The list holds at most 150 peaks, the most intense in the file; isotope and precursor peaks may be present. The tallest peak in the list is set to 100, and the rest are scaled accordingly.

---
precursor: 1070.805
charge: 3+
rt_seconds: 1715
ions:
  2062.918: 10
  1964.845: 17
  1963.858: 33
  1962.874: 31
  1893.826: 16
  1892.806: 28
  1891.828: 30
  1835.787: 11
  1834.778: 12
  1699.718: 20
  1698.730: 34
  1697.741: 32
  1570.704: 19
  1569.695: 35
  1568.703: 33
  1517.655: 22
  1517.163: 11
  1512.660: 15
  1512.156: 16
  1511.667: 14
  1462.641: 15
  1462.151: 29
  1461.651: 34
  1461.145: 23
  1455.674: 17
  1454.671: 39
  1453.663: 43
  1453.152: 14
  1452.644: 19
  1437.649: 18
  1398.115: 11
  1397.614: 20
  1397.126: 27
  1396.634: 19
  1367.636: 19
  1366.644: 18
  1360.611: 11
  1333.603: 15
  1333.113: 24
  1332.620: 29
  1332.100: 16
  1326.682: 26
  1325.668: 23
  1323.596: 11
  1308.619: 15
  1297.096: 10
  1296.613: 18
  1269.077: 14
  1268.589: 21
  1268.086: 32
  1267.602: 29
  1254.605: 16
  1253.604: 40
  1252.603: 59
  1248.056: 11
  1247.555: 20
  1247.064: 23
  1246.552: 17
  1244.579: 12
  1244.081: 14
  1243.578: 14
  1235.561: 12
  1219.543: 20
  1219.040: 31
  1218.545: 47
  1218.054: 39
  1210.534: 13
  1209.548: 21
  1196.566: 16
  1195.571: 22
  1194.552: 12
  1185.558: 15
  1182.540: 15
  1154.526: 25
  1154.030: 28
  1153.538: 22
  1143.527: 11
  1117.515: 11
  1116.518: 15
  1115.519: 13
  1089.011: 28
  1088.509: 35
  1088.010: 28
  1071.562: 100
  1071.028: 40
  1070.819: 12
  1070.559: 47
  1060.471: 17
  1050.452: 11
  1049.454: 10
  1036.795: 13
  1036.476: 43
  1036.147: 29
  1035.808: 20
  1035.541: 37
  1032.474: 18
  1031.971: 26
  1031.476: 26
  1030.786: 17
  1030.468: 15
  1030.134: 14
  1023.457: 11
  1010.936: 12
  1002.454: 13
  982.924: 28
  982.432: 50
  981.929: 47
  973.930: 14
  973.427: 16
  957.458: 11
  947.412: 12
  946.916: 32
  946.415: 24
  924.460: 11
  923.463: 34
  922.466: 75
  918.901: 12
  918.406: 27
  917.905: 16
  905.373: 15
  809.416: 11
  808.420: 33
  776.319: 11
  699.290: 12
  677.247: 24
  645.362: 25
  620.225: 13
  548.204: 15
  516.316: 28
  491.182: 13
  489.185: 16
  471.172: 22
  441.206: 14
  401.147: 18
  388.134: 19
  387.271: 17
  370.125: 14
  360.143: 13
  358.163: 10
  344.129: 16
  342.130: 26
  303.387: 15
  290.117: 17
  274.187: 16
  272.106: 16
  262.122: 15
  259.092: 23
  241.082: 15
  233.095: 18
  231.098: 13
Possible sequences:
* M[Carbamidomethyl]TEEEVEMLVAGHEDSNGC[Carbamidomethyl]INYEELVR, probability 60%
* [Carbamidomethyl]-MTEEEVEMLVAGHEDSNGC[Carbamidomethyl]INYEELVR, probability 10%
The doubt is over which residue is modified.
Measured neutral mass: 3209.393 Da
Peak annotations (first sequence):
922.47 y7
1252.60 y10
982.43 y17++ 13C
981.93 y17++
1218.55 y21++ 13C
1453.66 y12
1253.60 y10 13C
1454.67 y12 13C
1218.05 y21++
1035.54 y8
1088.51 y19++ 13C
1569.70 y13 13C
1461.65 y25++ 13C
1698.73 y14 13C
923.46 y7 13C
1568.70 y13
808.42 y6
1697.74 y14
946.92 y16++ 13C
1962.87 y17
1219.04 y21++ 13C2
1891.83 y16
1462.15 y25++ 13C2
1267.60 y22++
1088.01 y19++
1089.01 y19++ 13C2
1154.03 y20++ 13C
516.32 y4
1397.13 y24++ 13C
918.41 y15++ 13C
342.13 int TEE-H2O
1031.97 y18++ 13C
1031.48 y18++
1154.53 y20++ 13C2
645.36 y5
946.42 y16++
677.25 b5
1461.15 y25++
259.09 int EE
1153.54 y20++
1195.57 y9
1209.55 y21-NH3++
1219.54 y21++ 13C3
1570.70 y13 13C2
1367.64 y11 13C
1396.63 y24++
1452.64 y25-NH3++
388.13 int EEE
1366.64 y11
401.15 b3-H2O
1032.47 y18++ 13C2
290.12 b2
1455.67 y12 13C2
387.27 y3
1332.10 y23++
272.11 b2-H2O
1254.61 y10 13C2
917.91 y15++
274.19 y2
489.19 int TEEE
973.43 y17-NH3++
1512.16 y26++ 13C
1196.57 y9 13C
548.20 b4
241.08 int EE-H2O
1512.66 y26++ 13C2
262.12 a2
905.37 b7
1462.64 y25++ 13C3
370.13 int EEE-H2O
973.93 y17-NH3++ 13C
1453.15 y25-NH3++ 13C
1511.67 y26++
231.10 int TE
360.14 int TEE
918.90 y15++ 13C2
1834.78 y15
947.41 y16++ 13C2
1235.56 y10-NH3
924.46 y7 13C2
1835.79 y15 13C
1323.60 y23-NH3++
809.42 y6 13C
776.32 b6
358.16 int EEV

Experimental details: The sample was obtained from Homo sapiens. Conditions of this sample: material: cell-derived xenograft tumor; extract: HA-agarose immunoprecipitate, tryptic digest. Cleavage enzyme: trypsin. Measured on Q Exactive HF (HCD).